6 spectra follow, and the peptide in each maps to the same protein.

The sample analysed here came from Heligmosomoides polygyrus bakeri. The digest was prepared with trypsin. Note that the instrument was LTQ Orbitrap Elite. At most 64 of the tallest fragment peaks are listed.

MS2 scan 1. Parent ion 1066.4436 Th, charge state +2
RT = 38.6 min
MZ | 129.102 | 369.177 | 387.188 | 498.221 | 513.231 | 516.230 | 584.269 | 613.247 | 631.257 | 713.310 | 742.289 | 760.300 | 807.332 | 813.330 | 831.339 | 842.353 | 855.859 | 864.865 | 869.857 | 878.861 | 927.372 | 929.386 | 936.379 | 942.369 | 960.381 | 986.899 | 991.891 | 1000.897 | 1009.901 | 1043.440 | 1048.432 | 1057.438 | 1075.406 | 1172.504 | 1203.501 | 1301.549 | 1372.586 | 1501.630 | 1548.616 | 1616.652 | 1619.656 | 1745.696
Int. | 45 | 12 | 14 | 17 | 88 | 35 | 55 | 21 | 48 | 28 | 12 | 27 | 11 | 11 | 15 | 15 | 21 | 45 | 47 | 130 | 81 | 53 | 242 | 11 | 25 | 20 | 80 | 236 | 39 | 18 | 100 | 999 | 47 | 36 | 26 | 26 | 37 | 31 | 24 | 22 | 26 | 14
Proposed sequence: EEKEDEAEDKSEEAHDEL (confidence 0.99)
Matched peaks: 513.231 y(4), 584.269 y(5) +A, 713.310 y(6) +E, 842.353 y(7) +E, 929.386 y(8) +S, 1172.504 y(10) +DK, 1301.549 y(11) +E, 1372.586 y(12) +A, 1501.630 y(13) +E, 1616.652 y(14) +D, 1745.696 y(15) +E, 387.188 b(3) +EEK, 516.230 b(4) +E, 631.257 b(5) +D, 760.300 b(6) +E, 831.339 b(7) +A, 960.381 b(8) +E, 1075.406 b(9) +D, 1203.501 b(10) +K, 1548.616 b(13) +SEE, 1619.656 b(14) +A, 878.861 b(15)++ +H, 936.379 b(16)++ +D, 1000.897 b(17)++ +E, 369.177 b(3)-H2O, 498.221 b(4)-H2O, 613.247 b(5)-H2O, 742.289 b(6)-H2O, 813.330 b(7)-H2O, 942.369 b(8)-H2O, 869.857 b(15)-H2O++, 927.372 b(16)-H2O++, 991.891 b(17)-H2O++, 1057.438 parent-H2O++

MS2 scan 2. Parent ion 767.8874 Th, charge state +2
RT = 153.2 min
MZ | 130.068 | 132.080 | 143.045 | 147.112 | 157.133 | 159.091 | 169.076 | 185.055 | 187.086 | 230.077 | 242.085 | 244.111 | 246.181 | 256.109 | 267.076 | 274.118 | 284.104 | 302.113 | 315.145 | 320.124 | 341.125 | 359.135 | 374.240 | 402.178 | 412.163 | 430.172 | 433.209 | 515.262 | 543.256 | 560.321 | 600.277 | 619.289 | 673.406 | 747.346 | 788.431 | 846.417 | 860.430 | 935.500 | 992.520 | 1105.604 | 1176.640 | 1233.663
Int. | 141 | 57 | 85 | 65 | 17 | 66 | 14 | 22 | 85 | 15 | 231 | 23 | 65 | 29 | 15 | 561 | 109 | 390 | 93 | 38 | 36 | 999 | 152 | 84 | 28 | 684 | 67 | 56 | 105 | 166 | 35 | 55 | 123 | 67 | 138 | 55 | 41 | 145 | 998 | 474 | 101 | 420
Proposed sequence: DWGAIGFDLWQVK (confidence 0.99)
Matched peaks: 147.112 y(1) +K, 246.181 y(2) +V, 374.240 y(3) +Q, 560.321 y(4) +W, 673.406 y(5) +L, 788.431 y(6) +D, 935.500 y(7) +F, 992.520 y(8) +G, 1105.604 y(9) +I, 1176.640 y(10) +A, 1233.663 y(11) +G, 302.113 b(2) +DW, 359.135 b(3) +G, 430.172 b(4) +A, 543.256 b(5) +I, 600.277 b(6) +G, 747.346 b(7) +F, 284.104 b(2)-H2O, 341.125 b(3)-H2O, 412.163 b(4)-H2O, 274.118 a(2), 402.178 a(4), 515.262 a(5), 315.145 WQ internal, 320.124 GFD internal, 433.209 IGFD internal, 159.091 imm(W)

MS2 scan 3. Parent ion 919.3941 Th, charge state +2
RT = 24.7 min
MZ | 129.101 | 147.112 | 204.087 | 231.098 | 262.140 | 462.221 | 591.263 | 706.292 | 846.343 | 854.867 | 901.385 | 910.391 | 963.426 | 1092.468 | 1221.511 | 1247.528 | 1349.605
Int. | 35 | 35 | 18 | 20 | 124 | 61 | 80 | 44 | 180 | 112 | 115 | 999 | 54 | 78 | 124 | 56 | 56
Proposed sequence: ETEEKEEKEDEAEDK (confidence 0.99)
Matched peaks: 147.112 y(1) +K, 262.140 y(2) +D, 462.221 y(4) +AE, 591.263 y(5) +E, 706.292 y(6) +D, 963.426 y(8) +KE, 1092.468 y(9) +E, 1221.511 y(10) +E, 1349.605 y(11) +K, 854.867 y(14)++ +TEE, 231.098 b(2) +ET, 1247.528 b(10), 846.343 b(14)++, 129.101 y(1)-H2O, 910.391 parent-H2O++

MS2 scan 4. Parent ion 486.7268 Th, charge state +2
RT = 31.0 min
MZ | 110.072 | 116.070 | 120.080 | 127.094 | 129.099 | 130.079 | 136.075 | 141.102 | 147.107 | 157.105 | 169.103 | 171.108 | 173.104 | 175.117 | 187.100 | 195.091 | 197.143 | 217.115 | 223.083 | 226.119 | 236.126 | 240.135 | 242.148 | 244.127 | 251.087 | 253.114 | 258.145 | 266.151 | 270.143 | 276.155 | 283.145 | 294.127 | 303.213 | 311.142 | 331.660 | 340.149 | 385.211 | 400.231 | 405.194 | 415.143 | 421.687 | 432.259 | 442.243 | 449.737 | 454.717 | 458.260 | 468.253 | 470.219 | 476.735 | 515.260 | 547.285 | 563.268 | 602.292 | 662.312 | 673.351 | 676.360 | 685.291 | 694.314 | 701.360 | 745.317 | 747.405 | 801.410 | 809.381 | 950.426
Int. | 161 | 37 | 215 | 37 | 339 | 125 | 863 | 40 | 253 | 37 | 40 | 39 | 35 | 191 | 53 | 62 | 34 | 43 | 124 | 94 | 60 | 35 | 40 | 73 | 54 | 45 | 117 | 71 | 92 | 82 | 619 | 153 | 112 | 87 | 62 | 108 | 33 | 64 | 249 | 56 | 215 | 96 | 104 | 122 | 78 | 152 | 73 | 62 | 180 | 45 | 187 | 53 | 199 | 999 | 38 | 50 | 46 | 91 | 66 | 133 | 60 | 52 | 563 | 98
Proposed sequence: YFDDEKR (confidence 0.99)
Matched peaks: 175.117 y(1) +R, 303.213 y(2) +K, 432.259 y(3) +E, 547.285 y(4) +D, 662.312 y(5) +D, 331.660 y(5)++, 809.381 y(6) +F, 405.194 y(6)++, 311.142 b(2) +YF, 283.145 a(2), 240.135 EK-H2O internal, 258.145 EK internal, 120.080 imm(F), 136.075 imm(Y)

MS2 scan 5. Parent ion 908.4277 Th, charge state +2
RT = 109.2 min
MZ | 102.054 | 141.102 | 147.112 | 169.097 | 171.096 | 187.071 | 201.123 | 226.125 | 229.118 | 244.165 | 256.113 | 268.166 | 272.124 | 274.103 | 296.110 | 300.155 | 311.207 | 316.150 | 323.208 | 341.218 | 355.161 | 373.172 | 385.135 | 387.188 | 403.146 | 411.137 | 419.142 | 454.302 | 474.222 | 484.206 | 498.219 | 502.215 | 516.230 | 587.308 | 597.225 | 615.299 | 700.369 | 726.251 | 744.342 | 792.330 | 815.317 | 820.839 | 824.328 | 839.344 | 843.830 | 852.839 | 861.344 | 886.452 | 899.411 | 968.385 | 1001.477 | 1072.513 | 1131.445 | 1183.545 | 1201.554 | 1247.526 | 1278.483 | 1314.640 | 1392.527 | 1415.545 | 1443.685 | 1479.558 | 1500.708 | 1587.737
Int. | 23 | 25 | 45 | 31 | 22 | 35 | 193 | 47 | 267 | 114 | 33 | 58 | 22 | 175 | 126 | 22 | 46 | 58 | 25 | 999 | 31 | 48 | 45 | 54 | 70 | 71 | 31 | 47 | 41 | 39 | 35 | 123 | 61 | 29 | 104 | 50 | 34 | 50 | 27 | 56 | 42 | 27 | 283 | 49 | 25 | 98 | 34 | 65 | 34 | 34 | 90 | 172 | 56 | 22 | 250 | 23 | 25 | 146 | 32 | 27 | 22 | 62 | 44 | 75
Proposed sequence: VESGEIEADWDMLPPK (confidence 0.99)
Matched peaks: 147.112 y(1) +K, 244.165 y(2) +P, 341.218 y(3) +P, 454.302 y(4) +L, 700.369 y(6) +DM, 886.452 y(7) +W, 1001.477 y(8) +D, 1072.513 y(9) +A, 1201.554 y(10) +E, 1314.640 y(11) +I, 1443.685 y(12) +E, 1500.708 y(13) +G, 1587.737 y(14) +S, 229.118 b(2) +VE, 316.150 b(3) +S, 373.172 b(4) +G, 502.215 b(5) +E, 615.299 b(6) +I, 744.342 b(7) +E, 323.208 y(3)-H2O, 1183.545 y(10)-H2O, 355.161 b(4)-H2O, 484.206 b(5)-H2O, 201.123 a(2), 474.222 a(5), 587.308 a(6), 187.071 GE internal, 274.103 ESG internal, 300.155 GEI internal, 387.188 SGEI internal, 403.146 ESGE internal, 102.054 imm(E)
Another precursor seems to contribute: LGPASNM(ox)YELEWDC(mmts)K (2+), giving 268.166 b(3), 296.110 y(2), 411.137 y(3), 839.344 y(6), 968.385 y(7), 1131.445 y(8), 1278.483 y(9), 1392.527 y(10), 1479.558 y(11)

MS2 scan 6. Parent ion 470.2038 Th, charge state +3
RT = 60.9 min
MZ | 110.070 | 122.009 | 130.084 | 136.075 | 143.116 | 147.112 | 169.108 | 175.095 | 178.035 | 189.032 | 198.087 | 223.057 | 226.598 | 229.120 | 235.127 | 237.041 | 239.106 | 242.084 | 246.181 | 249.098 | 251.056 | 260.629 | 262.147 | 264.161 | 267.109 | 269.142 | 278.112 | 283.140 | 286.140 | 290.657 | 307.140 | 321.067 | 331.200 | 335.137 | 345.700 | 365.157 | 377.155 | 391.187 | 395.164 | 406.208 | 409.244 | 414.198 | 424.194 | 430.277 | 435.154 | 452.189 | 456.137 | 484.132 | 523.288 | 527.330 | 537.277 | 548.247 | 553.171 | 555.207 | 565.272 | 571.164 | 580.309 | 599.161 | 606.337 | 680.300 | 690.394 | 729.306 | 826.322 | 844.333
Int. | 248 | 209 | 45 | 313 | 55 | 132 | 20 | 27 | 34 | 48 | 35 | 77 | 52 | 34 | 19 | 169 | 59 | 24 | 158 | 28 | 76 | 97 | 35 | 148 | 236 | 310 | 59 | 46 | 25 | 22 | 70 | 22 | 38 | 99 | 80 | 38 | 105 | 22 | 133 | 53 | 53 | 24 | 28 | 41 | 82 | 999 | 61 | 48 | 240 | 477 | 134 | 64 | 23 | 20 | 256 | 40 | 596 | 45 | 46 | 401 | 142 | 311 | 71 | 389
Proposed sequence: HEQGIDC(mmts)GGGYVK (confidence 0.99)
Matched peaks: 147.112 y(1) +K, 246.181 y(2) +V, 409.244 y(3) +Y, 523.288 y(5) +GG, 262.147 y(5)++, 580.309 y(6) +G, 290.657 y(6)++, 729.306 y(7) +C(mmts), 365.157 y(7)++, 844.333 y(8) +D, 267.109 b(2) +HE, 395.164 b(3) +Q, 198.087 b(3)++, 452.189 b(4) +G, 226.598 b(4)++, 565.272 b(5) +I, 283.140 b(5)++, 680.300 b(6) +D, 130.084 y(1)-NH3, 826.322 y(8)-H2O, 249.098 b(2)-H2O, 377.155 b(3)-H2O, 548.247 b(5)-NH3, 424.194 a(4), 537.277 a(5), 229.120 ID internal, 278.112 GGY internal, 286.140 GID internal, 321.067 C(mmts)GGG internal, 335.137 GGGY internal, 414.198 QGID internal, 110.070 imm(H), 136.075 imm(Y)

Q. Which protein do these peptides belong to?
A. Calreticulin (crt, Q0VJ74).

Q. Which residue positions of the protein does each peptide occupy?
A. YFDDEKR (52-58), HEQGIDCGGGYVK (96-108), VESGEIEADWDMLPPK (187-202), DWGAIGFDLWQVK (306-318), ETEEKEEKEDEAEDK (381-395), EEKEDEAEDKSEEAHDEL (386-403).

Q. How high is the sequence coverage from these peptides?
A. 18% of the sequence (72 out of 403 residues).